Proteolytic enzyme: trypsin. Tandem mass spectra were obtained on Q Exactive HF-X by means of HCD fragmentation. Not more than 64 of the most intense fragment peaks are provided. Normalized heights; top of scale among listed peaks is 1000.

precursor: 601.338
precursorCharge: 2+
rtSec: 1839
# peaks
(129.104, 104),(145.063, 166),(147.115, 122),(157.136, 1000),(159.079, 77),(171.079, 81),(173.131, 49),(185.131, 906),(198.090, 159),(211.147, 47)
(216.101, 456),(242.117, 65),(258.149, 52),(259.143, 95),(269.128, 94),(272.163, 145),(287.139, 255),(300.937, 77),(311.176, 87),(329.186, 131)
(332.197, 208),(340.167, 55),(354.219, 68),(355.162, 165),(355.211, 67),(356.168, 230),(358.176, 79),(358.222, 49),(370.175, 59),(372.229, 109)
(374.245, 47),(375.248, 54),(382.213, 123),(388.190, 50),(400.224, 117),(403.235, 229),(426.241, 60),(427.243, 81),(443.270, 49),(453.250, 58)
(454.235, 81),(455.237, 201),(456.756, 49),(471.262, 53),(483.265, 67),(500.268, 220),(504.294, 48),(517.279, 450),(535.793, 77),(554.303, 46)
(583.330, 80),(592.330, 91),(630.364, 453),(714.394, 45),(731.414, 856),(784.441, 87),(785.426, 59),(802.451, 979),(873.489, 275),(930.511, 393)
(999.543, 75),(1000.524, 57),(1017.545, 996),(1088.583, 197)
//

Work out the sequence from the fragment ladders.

The uncharged mass of the precursor at m/z 601.338 (2+) is 1200.661 Da.

Starting from water plus a proton (19.018), the y series reads from the C-terminus:
y1 147.115: +128.097 = K
y3 332.197: +185.082 = a gap, perhaps A + N, or G + Q
y4 403.235: +71.038 = A
y5 517.279: +114.044 = N
y6 630.364: +113.085 = L/I
y7 731.414: +101.050 = T
y8 802.451: +71.037 = A
y9 873.489: +71.038 = A
y10 930.511: +57.022 = G
y11 1017.545: +87.034 = S
y12 1088.583: +71.038 = A
From: last y ion; to: whole peptide (MH+); difference: 113.09 = L/I

b series, N-terminal end first, starting from the mass of a proton (1.007):
b2 185.131: +184.124 = a gap, perhaps A + L/I
b3 272.163: +87.032 = S
b4 329.186: +57.023 = G
b5 400.224: +71.038 = A
b6 471.262: +71.038 = A

The steps fix LASGAATLNA[gap 185.082]K, where a mass stands for residues that they leave open. Each L may be isoleucine.

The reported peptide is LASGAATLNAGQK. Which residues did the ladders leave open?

GQ accounts for the 185.082 gap (calc. 185.080).
Its calculated mass is 1200.646 Da, and the precursor gives 1200.661.

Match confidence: very strong, 99%
Peak annotations: 147.115: y(1), 332.197: y(3), 403.235: y(4), 517.279: y(5), 630.364: y(6), 731.414: y(7), 802.451: y(8), 873.489: y(9), 930.511: y(10), 1017.545: y(11), 1088.583: y(12), 185.131: b(2), 272.163: b(3), 329.186: b(4), 400.224: b(5), 471.262: b(6), 129.104: y(1)-H2O, 258.149: y(2)-NH3, 784.441: y(8)-H2O, 785.426: y(8)-NH3, 456.756: y(10)-H2O^2, 999.543: y(11)-H2O, 1000.524: y(11)-NH3, 500.268: y(11)-H2O^2, 535.793: y(12)-H2O^2, 311.176: b(4)-H2O, 382.213: b(5)-H2O, 453.250: b(6)-H2O, 554.303: b(7)-H2O, 157.136: a(2), 372.229: a(5), 443.270: a(6), 592.330: precursor-H2O^2, 145.063: int SG, 159.079: int AS, 198.090: int ASG-H2O, 216.101: int ASG, 287.139: int ASGA